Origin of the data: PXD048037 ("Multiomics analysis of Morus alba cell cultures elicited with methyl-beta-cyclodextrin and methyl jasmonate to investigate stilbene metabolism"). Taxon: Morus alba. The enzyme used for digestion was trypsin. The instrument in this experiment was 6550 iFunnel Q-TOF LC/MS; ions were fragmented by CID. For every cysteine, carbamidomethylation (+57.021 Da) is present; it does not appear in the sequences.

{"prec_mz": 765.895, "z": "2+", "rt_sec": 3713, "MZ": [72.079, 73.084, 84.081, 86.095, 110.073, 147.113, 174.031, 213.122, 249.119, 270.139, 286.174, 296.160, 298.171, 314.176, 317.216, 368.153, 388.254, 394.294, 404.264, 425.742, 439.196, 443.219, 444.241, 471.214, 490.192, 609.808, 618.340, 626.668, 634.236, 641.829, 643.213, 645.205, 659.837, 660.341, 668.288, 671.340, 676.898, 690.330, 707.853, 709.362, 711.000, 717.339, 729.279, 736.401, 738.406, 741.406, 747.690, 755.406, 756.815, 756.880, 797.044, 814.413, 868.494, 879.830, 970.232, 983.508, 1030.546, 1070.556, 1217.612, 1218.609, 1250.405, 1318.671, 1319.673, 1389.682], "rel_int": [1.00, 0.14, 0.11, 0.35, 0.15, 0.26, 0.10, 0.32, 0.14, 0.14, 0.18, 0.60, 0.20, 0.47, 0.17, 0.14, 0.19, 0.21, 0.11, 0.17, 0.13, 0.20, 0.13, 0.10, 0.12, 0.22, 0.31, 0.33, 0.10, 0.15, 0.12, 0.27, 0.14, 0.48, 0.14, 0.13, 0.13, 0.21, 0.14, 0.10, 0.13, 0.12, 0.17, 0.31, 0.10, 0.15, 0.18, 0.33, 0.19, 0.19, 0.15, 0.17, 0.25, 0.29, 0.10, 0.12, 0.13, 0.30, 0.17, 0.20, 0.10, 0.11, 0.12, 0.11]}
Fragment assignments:
* 147.113 = y1
* 317.216 = y3
* 388.254 = y4
* 618.340 = y6
* 755.406 = y7
* 868.494 = y8
* 983.508 = y9
* 1070.556 = y10
* 1217.612 = y11
* 1318.671 = y12
* 659.837 = y12++
* 709.362 = y13++
* 213.122 = b2
* 314.176 = b3
* 425.742 = y8-H2O++
* 296.160 = b3-H2O
* 286.174 = a3
* 756.880 = precursor-H2O++
* 368.153 = internal HTE
* 439.196 = internal HTEA
* 72.079 = Imm-V
* 84.081 = Imm-K-NH3
* 86.095 = Imm-L/I
* 110.073 = Imm-H
* 1218.609 = y11 iso1
* 1319.673 = y12 iso1
Hits: {"[Acetyl]-AVTFSDLHTEAGLK": "almost certain"}
PTMs: acetylation on the N-terminus
Bonds covered: 11 of 13
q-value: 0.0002
Source protein: Elongation factor 1-beta 1 (L484_022530, W9R533)
Residues: 2-15
Stretches of unproven order: T9-E10, G12-L13